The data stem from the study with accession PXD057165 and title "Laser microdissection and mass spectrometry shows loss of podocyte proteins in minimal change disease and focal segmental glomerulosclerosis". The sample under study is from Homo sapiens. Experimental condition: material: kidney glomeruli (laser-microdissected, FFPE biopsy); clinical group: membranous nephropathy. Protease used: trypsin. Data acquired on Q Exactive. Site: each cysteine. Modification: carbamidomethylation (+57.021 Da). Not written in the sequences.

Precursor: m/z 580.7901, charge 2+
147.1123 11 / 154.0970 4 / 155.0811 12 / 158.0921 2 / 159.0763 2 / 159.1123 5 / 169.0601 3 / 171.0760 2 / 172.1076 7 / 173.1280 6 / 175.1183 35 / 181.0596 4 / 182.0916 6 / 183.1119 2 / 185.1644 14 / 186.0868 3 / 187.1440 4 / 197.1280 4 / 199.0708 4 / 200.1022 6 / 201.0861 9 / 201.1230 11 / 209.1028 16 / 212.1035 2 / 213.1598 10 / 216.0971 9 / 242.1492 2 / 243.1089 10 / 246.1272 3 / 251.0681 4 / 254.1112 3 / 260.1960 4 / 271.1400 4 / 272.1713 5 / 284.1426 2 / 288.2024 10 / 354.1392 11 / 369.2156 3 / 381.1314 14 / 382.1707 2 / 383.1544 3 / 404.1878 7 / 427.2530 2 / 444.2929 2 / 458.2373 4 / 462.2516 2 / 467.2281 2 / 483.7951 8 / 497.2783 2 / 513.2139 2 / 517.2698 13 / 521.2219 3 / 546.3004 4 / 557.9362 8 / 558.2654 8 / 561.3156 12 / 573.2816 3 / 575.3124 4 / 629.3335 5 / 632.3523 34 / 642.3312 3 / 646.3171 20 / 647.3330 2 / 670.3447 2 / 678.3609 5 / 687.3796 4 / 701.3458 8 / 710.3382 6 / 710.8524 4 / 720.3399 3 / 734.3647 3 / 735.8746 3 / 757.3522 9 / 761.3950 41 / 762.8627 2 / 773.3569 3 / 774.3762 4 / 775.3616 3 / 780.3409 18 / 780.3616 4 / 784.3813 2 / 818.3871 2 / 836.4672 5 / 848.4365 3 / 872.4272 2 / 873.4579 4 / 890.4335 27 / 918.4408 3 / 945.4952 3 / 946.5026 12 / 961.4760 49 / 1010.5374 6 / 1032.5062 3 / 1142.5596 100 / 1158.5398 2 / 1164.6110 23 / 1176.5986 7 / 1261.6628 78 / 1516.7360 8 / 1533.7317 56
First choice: QAAEEACILR - firm
PTMs: only the fixed ones
Elemental formula: C47H81N15O17S
Explained intensity: 26%
Bonds covered: 8 of 9
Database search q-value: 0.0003
Protein's organism: Homo sapiens
Labelled peaks:
y1-NH3: 158.0921
a2: 172.1076
y1: 175.1183
b2-H2O: 182.0916
b2: 200.1022
b3-NH3: 254.1112
b3: 271.1400
y2: 288.2024
b4-H2O: 382.1707
b4-NH3: 383.1544
y4: 561.3156
y5: 632.3523
y6: 761.3950
y7-H2O: 872.4272
y7: 890.4335
y8: 961.4760
y9: 1032.5062